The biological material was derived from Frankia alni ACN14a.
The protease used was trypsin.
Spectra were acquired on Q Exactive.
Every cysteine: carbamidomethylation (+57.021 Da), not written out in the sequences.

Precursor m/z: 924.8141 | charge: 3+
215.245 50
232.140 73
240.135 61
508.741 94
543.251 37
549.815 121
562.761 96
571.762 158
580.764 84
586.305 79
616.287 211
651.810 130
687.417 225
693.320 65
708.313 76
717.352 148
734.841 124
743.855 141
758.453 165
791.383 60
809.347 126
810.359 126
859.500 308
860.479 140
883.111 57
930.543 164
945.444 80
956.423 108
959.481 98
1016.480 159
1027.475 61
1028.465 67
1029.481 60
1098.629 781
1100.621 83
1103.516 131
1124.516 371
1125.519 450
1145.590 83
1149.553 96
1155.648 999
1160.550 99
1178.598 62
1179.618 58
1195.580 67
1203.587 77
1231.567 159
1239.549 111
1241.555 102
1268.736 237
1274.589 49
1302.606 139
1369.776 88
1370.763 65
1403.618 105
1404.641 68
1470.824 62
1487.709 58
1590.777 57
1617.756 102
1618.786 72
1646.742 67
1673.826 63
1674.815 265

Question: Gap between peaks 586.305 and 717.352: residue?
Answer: The step is 131.047; methionine (M) has residue mass 131.040 and matches it.

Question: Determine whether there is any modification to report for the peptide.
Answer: No, none to report.

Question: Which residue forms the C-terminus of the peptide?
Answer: R, arginine.

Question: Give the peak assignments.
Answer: y2 232.14 | internal PAA 240.14 | b11^2 508.74 | b12-H2O^2 543.25 | y12^2 549.82 | b13-H2O^2 571.76 | b13^2 580.76 | b5 586.31 | b14^2 616.29 | b15^2 651.81 | y7 687.42 | b16-H2O^2 693.32 | b6 717.35 | b17-H2O^2 743.86 | y8 758.45 | y9 859.50 | y10 930.54 | b10 945.44 | b11 1016.48 | y12 1098.63 | b12 1103.52 | b27-NH3^2 1149.55 | y13 1155.65 | b13 1160.55 | b14 1231.57 | y14 1268.74 | b15 1302.61 | y15 1369.78 | y16 1470.82 | b19 1674.82

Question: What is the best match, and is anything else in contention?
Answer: RVQAMMGGGGASGAATTLGPAATAGTALLGR
Match confidence: 0.99
Looks chimeric with: SIKTGDDDFGLM[Oxidation]AYDPAFTNTASCR/3 at m/z 923.74, with y6 708.31 | y8 956.42 | y10 1124.52 | y11 1239.55